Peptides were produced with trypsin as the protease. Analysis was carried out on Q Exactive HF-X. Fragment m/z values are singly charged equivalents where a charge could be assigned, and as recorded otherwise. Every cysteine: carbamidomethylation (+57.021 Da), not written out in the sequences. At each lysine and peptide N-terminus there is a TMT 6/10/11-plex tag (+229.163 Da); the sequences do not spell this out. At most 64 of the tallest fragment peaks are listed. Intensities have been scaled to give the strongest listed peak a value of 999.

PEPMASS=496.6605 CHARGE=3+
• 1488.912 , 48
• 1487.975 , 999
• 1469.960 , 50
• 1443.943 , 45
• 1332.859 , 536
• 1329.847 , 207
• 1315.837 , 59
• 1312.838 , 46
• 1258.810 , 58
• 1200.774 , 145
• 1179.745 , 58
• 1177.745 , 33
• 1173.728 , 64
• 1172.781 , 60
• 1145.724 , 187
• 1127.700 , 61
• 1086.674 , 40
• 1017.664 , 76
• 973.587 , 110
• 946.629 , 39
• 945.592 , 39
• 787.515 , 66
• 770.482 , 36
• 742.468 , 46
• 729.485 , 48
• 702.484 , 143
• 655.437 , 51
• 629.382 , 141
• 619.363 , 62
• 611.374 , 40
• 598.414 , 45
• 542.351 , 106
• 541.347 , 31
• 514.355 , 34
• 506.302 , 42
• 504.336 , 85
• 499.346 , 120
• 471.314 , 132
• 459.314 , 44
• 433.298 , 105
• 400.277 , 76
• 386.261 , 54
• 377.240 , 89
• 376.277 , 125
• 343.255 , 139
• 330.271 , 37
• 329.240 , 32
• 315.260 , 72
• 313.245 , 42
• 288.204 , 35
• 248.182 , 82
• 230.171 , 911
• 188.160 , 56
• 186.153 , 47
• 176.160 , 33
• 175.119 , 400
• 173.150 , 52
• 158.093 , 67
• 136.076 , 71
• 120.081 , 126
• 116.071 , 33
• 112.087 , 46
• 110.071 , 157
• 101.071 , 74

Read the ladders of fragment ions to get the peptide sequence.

Precursor (3+) at m/z 496.6605: neutral mass 1486.960 Da.

y series from the C-terminal end, starting value H2O + H+ (19.018):
y1 175.119: +156.101 = R
y2 288.204: +113.085 = L/I
y 946.629: +658.425 = a gap of unknown composition
y 1017.664: +71.035 = A
y 1145.724: +128.060 = Q
Remaining mass between the last y ion and MH+: 342.24 = L/I with the terminal +229.16

Here is the b series, read from the N-terminus and starting from a proton (1.007):
b1 343.255: +342.248 = L/I with the terminal +229.16
b2 471.314: +128.059 = Q
b3 542.351: +71.037 = A
b4 629.382: +87.031 = S
b5 742.468: +113.086 = L/I
b7 1200.774: +458.306 = possibly K(+229.16) + T
Gap between the last b ion and the whole peptide (MH+, less water): 269.18 = possibly L/I + R

From these steps alone: LQASL[gap 458.306]LR. Mass does not tell L from I, so L stands for either.

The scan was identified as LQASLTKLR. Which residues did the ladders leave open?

The gap of 458.306 is TK(tmt), calculated 458.306.
Peptide mass: 1486.960 Da (calculated).

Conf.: almost certain, 99%
Annotation: 101.071: immonium Q, 112.087: immonium R-NH3, 158.093: y(1)-NH3, 175.119: y(1), 230.171: tag ion, 288.204: y(2), 315.260: a(1), 343.255: b(1), 471.314: b(2), 514.355: a(3), 542.351: b(3), 611.374: b(4)-H2O, 629.382: b(4), 729.485: y(4)-NH3, 742.468: b(5), 946.629: y(6), 1017.664: y(7), 1145.724: y(8), 1172.781: a(7), 1200.774: b(7), 1487.975: prec